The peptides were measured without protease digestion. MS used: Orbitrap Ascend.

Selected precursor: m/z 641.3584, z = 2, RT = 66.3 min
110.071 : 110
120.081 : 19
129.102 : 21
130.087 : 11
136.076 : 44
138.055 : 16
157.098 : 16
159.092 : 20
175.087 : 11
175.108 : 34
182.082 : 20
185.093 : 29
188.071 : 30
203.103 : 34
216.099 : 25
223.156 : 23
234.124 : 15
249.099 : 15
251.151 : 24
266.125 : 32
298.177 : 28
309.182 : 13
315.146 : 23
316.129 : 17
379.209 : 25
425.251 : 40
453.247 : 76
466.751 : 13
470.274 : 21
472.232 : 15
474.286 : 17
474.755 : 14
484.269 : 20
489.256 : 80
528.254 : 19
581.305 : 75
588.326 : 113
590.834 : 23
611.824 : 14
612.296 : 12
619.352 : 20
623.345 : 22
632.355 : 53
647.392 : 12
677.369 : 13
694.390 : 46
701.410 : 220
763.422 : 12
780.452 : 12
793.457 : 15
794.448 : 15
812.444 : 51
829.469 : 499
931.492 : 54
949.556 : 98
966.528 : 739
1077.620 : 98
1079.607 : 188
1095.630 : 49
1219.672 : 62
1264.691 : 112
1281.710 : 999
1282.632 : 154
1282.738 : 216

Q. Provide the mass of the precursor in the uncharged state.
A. Evaluating 2 × (m/z − 1.00728) gives 1280.702 Da.

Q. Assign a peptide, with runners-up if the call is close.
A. TTIHQIVRQW
Reliability: confident

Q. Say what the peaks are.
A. [(489.256, "y3"), (588.326, "y4"), (701.410, "y5"), (829.469, "y6"), (966.528, "y7"), (1079.607, "y8"), (590.834, "y9^2+"), (203.103, "b2"), (453.247, "b4"), (581.305, "b5"), (694.390, "b6"), (793.457, "b7"), (949.556, "b8"), (1077.620, "b9"), (315.146, "y2-18"), (316.129, "y2-17"), (472.232, "y3-17"), (812.444, "y6-17"), (185.093, "b2-18"), (298.177, "b3-18"), (677.369, "b6-17"), (175.108, "a2"), (425.251, "a4"), (632.355, "precursor-18^2+"), (1281.710, "precursor"), (223.156, "internal IH-28"), (251.151, "internal IH"), (266.125, "internal HQ"), (379.209, "internal IHQ"), (110.071, "immonium H"), (159.092, "immonium W")]

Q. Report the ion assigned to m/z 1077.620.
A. m/z 1077.620 corresponds to b9, i.e. the first 9 residues (TTIHQIVRQ), charge 1+.

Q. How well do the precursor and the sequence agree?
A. The calculated m/z equals 641.3568; accordingly, the error equals +2.6 ppm.

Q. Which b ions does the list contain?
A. b2, b4, b5, b6, b7, b8 and b9.